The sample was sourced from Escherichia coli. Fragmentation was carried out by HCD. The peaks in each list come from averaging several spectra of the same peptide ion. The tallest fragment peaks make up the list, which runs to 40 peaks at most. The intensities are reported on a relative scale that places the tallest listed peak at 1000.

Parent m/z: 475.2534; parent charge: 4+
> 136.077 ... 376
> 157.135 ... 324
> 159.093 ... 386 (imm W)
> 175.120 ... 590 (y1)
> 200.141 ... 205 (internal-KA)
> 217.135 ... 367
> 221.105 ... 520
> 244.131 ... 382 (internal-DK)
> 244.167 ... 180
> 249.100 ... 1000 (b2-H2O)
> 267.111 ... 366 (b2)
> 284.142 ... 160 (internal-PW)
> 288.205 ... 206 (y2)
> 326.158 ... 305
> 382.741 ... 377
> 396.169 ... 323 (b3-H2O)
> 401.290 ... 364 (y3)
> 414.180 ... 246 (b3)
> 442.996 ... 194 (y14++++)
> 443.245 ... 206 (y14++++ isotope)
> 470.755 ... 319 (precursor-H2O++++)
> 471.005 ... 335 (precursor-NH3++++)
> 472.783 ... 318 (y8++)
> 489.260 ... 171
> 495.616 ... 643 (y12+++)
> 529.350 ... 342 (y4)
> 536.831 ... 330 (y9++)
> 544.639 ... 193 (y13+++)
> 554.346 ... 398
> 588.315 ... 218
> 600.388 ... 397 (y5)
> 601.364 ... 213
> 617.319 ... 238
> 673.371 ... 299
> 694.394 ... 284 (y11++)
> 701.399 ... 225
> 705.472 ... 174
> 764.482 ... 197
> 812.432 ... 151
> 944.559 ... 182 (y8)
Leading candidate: EHFPWEKTDKAQLLR 99%
Elemental formula: C87H132N24O24
Calculated monoisotopic mass: 1896.9846 Da
Share of listed intensity explained: 63%
Protein: S-adenosylmethionine synthase (metK, P0A817)
Residues: 364-378
Taxon: Escherichia coli